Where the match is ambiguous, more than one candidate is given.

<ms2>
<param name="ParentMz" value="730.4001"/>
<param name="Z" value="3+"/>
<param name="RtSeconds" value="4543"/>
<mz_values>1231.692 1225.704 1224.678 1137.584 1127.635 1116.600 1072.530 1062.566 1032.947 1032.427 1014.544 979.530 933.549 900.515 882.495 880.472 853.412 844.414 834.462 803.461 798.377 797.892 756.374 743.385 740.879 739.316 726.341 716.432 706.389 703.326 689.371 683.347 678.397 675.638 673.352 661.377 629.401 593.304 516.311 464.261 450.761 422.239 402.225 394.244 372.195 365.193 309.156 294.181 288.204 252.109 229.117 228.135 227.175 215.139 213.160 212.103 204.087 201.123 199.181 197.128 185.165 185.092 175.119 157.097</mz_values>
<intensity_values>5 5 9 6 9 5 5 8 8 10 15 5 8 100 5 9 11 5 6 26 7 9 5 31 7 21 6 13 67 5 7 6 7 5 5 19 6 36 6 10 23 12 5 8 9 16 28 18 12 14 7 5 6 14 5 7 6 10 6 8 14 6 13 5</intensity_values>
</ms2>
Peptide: VIGGLLAGQTYHVAVVC[Carbamidomethyl]YLR, 90%
PTMs: carbamidomethylation on C17 | Bonds covered: 5 of 19 | Source protein: Collagen alpha-3(VI) chain (COL6A3, P12111) | Position in protein: 3044-3063 | Protein's organism: Homo sapiens | Order taken from the database: V1-I2, G3-Y11, H12-V13, A14-Y18
What each peak is:
- y1, 175.119
- a2, 185.165
- b2, 213.160
- y2, 288.204
- y7, 880.472
- y9, 1116.600

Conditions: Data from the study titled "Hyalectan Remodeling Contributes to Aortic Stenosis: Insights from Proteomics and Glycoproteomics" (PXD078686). The sample material stems from Homo sapiens. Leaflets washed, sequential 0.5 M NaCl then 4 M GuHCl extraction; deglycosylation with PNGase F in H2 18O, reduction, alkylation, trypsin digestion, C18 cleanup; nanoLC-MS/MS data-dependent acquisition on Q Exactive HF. Sample conditions: material: aortic valve leaflet; extract: 4 M guanidine hydrochloride extract (core matrisome), deglycosylated. Enzyme: trypsin. Mass spectrometer Q Exactive HF, fragmentation HCD.